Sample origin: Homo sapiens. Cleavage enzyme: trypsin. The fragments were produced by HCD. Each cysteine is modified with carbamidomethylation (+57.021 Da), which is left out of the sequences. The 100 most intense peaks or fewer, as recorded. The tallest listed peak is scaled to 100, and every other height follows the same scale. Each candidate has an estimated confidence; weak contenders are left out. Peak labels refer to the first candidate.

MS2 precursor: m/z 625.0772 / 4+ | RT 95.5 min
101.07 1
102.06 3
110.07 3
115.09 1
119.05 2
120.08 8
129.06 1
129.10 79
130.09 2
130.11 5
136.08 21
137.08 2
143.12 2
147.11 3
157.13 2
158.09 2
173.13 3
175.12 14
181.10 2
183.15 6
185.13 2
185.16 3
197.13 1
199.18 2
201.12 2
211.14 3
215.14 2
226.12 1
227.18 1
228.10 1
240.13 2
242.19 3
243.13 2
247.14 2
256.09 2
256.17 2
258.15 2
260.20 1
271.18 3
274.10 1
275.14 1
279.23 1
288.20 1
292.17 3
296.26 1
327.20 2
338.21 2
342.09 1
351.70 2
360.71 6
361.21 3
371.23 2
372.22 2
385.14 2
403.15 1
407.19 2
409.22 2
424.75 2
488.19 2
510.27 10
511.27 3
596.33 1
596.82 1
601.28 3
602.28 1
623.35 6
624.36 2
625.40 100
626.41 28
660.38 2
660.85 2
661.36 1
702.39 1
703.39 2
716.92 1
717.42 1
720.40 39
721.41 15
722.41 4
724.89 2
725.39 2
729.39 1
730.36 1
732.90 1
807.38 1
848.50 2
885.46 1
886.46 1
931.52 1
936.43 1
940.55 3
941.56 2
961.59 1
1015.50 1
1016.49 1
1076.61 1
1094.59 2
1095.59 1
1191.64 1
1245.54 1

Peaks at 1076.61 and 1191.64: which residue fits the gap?
The peaks are 115.03 apart, matching asparagine (N) with deamidation with residue mass 115.03.

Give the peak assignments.
| m/z | ion |
|---|---|
| 102.06 | Imm-E |
| 120.08 | Imm-F |
| 136.08 | Imm-Y |
| 137.08 | Imm-Y M+1 |
| 158.09 | y1-NH3 |
| 175.12 | y1 |
| 183.15 | PL-CO internal |
| 197.13 | LT-H2O internal |
| 211.14 | PL internal |
| 215.14 | LT internal |
| 240.13 | KE-H2O internal |
| 242.19 | LK internal |
| 243.13 | EL internal |
| 258.15 | KE internal |
| 275.14 | b2-NH3 |
| 292.17 | b2 |
| 351.70 | y6-H2O 2+ |
| 360.71 | y6 2+ |
| 361.21 | y6 2+ M+1 |
| 371.23 | ELK internal |
| 403.15 | DGTE internal |
| 407.19 | b3 |
| 409.22 | y3 |
| 424.75 | y7 2+ |
| 510.27 | y4 |
| 511.27 | y4 M+1 |
| 596.33 | y10 2+ |
| 596.82 | y10 2+ M+1 |
| 623.35 | y5 |
| 624.36 | y5 M+1 |
| 702.39 | y6-H2O |
| 720.40 | y6 |
| 721.41 | y6 M+1 |
| 722.41 | y6 M+2 |
| 724.89 | y12 2+ |
| 725.39 | y12 2+ M+1 |
| 848.50 | y7 |
| 936.43 | b8 |
| 961.59 | y8 |
| 1076.61 | y9 |
| 1191.64 | y10 |

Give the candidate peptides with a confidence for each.
1) YKDGTELELKEN(+0.98)DIKPLTSFR	secure, 99%

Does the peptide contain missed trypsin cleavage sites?
The enzyme failed to cut after K2 and K10, giving a count of 2.

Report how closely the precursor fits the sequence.
The theoretical m/z is 625.0760, which gives an error of +2.0 ppm.

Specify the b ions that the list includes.
b2, b3 and b8.

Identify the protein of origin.
Delta(14)-sterol reductase LBR (LBR, Q14739), residues 41 to 61.